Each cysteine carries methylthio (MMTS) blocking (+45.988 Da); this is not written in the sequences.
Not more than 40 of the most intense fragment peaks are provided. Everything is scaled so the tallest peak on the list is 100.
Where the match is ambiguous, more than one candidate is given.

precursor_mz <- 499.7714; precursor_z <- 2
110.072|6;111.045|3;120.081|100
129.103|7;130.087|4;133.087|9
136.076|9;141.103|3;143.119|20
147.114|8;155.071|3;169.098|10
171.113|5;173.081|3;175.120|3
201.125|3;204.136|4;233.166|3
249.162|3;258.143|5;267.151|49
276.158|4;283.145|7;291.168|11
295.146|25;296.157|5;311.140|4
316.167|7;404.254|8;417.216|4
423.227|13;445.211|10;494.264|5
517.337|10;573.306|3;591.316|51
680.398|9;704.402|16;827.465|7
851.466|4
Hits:
1. FFIPAFEK [99%]
Formula: C52H71N9O11
Monoisotopic mass: 997.5273 Da
Mass error: +0.9 ppm
Explained intensity: 70%
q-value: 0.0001
Source protein: Oxysterol-binding protein homolog 6 (OSH6, Q02201)
Protein positions: 423-430
Organism: Saccharomyces cerevisiae
Order taken from the database: none
Ion assignments:
| m/z | ion |
|---|---|
| 120.081 | imm. F |
| 129.103 | y1-H2O |
| 130.087 | y1-NH3 |
| 141.103 | internal PA-CO |
| 147.114 | y1 |
| 169.098 | internal PA |
| 258.143 | y2-H2O |
| 267.151 | a2 |
| 276.158 | y2 |
| 295.146 | b2 |
| 316.167 | internal PAF |
| 423.227 | y3 |
| 445.211 | internal PAFE |
| 494.264 | y4 |
| 573.306 | y5-H2O |
| 591.316 | y5 |
| 704.402 | y6 |
| 851.466 | y7 |
Further peaks fit a co-eluting peptide: GLFYIISGK, charge 2, m/z 499.29; its peaks: b2 171.113, y2 204.136, y3 291.168, y4 404.254, y5 517.337, y6 680.398, y7 827.465

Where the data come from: Sample: Saccharomyces cerevisiae. Experimental condition: material: mitochondria; method: Orbitrap Exploris 480, DDA positive mode. Digestion of the proteins employed trypsin.